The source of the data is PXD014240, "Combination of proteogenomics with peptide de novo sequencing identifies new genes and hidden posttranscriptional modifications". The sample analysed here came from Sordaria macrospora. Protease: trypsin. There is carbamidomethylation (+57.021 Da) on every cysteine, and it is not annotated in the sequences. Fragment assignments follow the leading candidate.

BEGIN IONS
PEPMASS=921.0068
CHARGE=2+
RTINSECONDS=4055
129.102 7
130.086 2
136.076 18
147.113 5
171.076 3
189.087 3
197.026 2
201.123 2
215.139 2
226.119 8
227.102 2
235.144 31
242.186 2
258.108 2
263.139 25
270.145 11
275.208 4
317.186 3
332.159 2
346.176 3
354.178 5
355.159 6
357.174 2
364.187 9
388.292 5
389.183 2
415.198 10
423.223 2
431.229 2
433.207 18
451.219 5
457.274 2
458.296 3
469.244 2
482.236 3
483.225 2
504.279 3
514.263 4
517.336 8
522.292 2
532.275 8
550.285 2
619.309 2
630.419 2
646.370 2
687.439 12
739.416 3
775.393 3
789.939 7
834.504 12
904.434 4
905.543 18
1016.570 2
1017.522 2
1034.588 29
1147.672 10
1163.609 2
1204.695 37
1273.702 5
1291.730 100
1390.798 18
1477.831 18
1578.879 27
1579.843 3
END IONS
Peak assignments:
  147.113 y1
  275.208 y2
  388.292 y3
  517.336 y4
  630.419 y5
  687.439 y6
  834.504 y7
  905.543 y8
  1034.588 y9
  1147.672 y10
  1204.695 y11
  1291.730 y12
  646.370 y12 2+
  1390.798 y13
  1477.831 y14
  739.416 y14 2+
  1578.879 y15
  789.939 y15 2+
  263.139 b2
  364.187 b3
  451.219 b4
  550.285 b5
  129.102 y1-H2O
  130.086 y1-NH3
  1016.570 y9-H2O
  1273.702 y12-H2O
  346.176 b3-H2O
  433.207 b4-H2O
  532.275 b5-H2O
  619.309 b6-H2O
  235.144 a2
  423.223 a4
  522.292 a5
  171.076 internal TS-H2O
  189.087 internal TS
  201.123 internal VT
  242.186 internal LK
  136.076 imm Y
ID: YVTSVSGLEAFGLELKK
Confidence: near certain, 99%
Modified residues: none; Calculated mass: 1839.9982 Da; Precursor error: +0.5 ppm; Share of listed intensity explained: 83%; Cleavages seen: 15 of 16; Protein: Translation machinery-associated protein 22 (SMACR_00465, A0A8S9A0H2); Residues: 106-122; Species: Sordaria macrospora; Neutral mass: 1839.999 Da